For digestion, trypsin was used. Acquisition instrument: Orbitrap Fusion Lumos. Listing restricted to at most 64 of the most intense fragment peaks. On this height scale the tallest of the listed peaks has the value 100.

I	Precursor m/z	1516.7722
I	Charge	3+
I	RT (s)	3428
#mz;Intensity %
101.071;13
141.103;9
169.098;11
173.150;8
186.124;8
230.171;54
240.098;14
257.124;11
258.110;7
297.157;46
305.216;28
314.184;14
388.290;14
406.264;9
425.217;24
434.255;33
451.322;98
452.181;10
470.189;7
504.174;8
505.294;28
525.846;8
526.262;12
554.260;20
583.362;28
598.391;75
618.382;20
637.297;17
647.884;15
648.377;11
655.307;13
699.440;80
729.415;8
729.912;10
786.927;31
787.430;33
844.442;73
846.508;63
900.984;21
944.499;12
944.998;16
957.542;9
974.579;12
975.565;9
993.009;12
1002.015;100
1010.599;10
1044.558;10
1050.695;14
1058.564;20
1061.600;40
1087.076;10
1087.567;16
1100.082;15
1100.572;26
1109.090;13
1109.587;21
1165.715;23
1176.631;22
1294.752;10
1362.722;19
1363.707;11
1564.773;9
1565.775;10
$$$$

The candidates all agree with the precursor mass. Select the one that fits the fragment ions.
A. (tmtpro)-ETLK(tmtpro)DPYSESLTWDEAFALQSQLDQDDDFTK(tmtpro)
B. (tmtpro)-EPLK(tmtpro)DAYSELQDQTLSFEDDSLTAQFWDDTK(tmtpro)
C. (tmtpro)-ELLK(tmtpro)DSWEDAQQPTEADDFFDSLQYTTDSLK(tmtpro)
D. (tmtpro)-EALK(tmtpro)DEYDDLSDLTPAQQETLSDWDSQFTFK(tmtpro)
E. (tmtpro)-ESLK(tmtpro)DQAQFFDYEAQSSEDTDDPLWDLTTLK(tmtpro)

Option D. Ion types: b and y; matched: 4 for A, 2 for B, 3 for C, 26 for D and 2 for E.

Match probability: 0.99
Peaks accounted for:
1002.015,b12 2+
451.322,y1
699.440,y3
598.391,y2
844.442,b9 2+
846.508,y4
297.157,internal PAQ
1061.600,y6
434.255,b1
787.430,b8 2+ M+1
786.927,b8 2+
583.362,b5 2+
505.294,b2
305.216,cleaved tag
1100.572,b14-NH3 2+
425.217,internal PAQQ
1165.715,b5
1176.631,y7
900.984,b10 2+
1109.587,b14 2+ M+1
554.260,internal PAQQE
1058.564,b13 2+
618.382,b3
1362.722,y8
944.998,b11 2+ M+1
1100.082,b14-H2O 2+
647.884,b6 2+
240.098,internal QE-H2O
1050.695,b4
101.071,immonium Q
1109.090,b14 2+
655.307,internal PAQQET
974.579,y5
944.499,b11 2+
993.009,b12-H2O 2+
169.098,internal PA
257.124,internal QQ
1294.752,b6
1565.775,y10 M+1
729.912,b7 2+ M+1
141.103,internal PA-CO
957.542,y5-NH3
406.264,a1
1564.773,y10
729.415,b7 2+
525.846,b4 2+
504.174,internal SDWD
258.110,internal QE